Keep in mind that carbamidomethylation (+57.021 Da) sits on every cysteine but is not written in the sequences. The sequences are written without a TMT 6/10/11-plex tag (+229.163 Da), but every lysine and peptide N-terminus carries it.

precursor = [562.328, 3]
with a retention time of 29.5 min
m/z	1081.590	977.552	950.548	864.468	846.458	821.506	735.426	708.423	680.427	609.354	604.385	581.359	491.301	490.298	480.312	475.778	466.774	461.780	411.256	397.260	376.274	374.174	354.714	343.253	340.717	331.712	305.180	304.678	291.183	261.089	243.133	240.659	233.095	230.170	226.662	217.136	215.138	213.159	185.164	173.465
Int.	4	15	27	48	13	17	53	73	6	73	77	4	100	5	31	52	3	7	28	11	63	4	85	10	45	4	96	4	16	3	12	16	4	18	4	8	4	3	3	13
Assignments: y1 = 376.274; y2 = 491.301; y3 = 604.385; y4 = 735.426; y5 = 864.468; y6 = 977.552; b1 = 343.253; b2 = 480.312; b2^2 = 240.659; b3 = 609.354; b3^2 = 305.180; b4 = 708.423; b4^2 = 354.714; b5 = 821.506; b5^2 = 411.256; b6 = 950.548; b6^2 = 475.778; b7 = 1081.590; y5-18 = 846.458; b6-18^2 = 466.774; a3 = 581.359; a4 = 680.427; int. VI-28 = 185.164; int. VI = 213.159; int. IE-28 = 215.138; int. EM-28 = 233.095; int. IE = 243.133; int. EM = 261.089; int. IEM = 374.174; whole tag = 230.170
Assignment: IHEVIEMLDK
Match confidence: very strong, 99%
Modifications: only the fixed ones
Chemical formula: C70[13C]8H131N15[15N]2O21S
Theoretical neutral mass: 1683.9635 Da
Matched intensity: 89%
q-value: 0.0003
Species: Chaetomium thermophilum

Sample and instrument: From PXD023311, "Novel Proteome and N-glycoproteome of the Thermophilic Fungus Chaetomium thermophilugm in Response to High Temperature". The sample originates from Thermochaetoides thermophila. Conditions of this sample: strain: CGMCC 3.17990; material: mycelium; medium: CCM medium; time: 3 days growth; temperature: 30, 50 and 55 °C mixed in one TMT set; fraction: 4. Protease for the digest: trypsin. Which instrument and fragmentation? Q Exactive Plus and HCD.